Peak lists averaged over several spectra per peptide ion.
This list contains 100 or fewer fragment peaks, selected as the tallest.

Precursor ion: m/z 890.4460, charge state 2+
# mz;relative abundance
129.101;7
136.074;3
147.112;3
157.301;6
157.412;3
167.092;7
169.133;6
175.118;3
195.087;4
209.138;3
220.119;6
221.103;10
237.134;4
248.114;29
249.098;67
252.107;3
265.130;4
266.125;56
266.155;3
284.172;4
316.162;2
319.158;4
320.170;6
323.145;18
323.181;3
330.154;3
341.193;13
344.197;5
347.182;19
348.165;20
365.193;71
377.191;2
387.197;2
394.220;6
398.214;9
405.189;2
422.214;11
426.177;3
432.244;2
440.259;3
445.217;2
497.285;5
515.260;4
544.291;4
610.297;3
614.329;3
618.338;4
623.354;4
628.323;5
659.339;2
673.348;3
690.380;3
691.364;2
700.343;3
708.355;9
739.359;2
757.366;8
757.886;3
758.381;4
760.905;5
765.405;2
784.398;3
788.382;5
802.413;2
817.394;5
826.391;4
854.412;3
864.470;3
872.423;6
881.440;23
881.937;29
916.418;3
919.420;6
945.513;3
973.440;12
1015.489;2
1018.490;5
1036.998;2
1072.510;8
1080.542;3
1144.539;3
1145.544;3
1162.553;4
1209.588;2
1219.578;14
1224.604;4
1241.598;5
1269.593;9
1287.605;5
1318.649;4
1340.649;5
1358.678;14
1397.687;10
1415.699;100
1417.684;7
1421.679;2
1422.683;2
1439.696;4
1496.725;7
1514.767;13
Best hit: QHVPVFVTDEM(+57.02)VGHK (0.50); else QHVPVFVTDEMVGH(+57.02)K (0.40); else QHVPVFVTDE(+57.02)MVGHK (0.05)
Protein: Small ribosomal subunit protein uS19 (rpsS, P0A7U3)
Position in protein: 56-70
Interpreted peaks (first sequence):
1415.70 y12
365.19 b3
249.10 b2-NH3
266.13 b2
248.11 b2-H2O
881.94 parent-NH3^2
881.44 parent-H2O^2
348.17 b3-NH3
347.18 b3-H2O
1219.58 y10
341.19 y3
1514.77 y13
973.44 y8
1397.69 y12-H2O
757.37 y6
1072.51 y9
129.10 y1-H2O
1496.73 b13
167.09 internal GH-CO
344.20 internal PVF
628.32 y5
817.39 b14^2
758.38 y13^2 13C
237.13 internal HV
1439.70 b12
544.29 b5-NH3
284.17 y2
195.09 internal GH
1318.65 y11
323.18 y3-H2O
147.11 y1
440.26 y4
757.89 y13^2
209.14 internal HV-CO
610.30 y10^2
659.34 internal PVFVTD
445.22 b4-NH3
1422.68 b12-NH3
739.36 y6-H2O
1421.68 b12-H2O

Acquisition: Sampled organism(s): Escherichia coli. Spectra were acquired by HCD fragmentation.